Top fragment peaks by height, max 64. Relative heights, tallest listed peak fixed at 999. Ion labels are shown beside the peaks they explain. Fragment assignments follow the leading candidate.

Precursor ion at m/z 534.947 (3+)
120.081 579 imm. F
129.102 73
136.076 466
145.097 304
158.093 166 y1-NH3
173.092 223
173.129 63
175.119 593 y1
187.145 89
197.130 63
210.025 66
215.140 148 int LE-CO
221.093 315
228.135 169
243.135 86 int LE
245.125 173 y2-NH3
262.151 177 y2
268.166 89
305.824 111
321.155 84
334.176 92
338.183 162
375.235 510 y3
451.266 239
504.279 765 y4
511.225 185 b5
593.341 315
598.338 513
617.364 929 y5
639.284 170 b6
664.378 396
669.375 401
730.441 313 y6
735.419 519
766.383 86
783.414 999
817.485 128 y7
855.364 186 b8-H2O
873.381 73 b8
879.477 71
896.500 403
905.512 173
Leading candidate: NTSHAQFSLLELSR
P(correct): 0.99
Not ruled out: -
PTMs: none | Elemental formula: C69H111N21O23 | Intensity explained: 44% | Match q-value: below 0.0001 | From protein: Acetyl-coA carboxylase (BN1205_071180, V4YZX5)
Looks chimeric with: ATLNAFLYR (2+), giving b2 at 173.092 | y2 at 338.183 | y3 at 451.266 | y4 at 598.338 | y5 at 669.375 | y6 at 783.414 | y7 at 896.500

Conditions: organism=Toxoplasma gondii RH. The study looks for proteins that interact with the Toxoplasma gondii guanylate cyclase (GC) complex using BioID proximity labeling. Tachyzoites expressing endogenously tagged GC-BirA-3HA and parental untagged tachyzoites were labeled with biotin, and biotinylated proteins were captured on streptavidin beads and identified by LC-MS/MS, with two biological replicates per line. Conditions of this sample: strain: RH; material: tachyzoites (purified from human foreskin fibroblasts); treatment: biotin 160 µM; time: 18 h; medium: D10 medium on human foreskin fibroblasts; extract: streptavidin pull-down of biotinylated proteins, on-bead trypsin digest. Cleaved with trypsin. Which instrument? Q Exactive.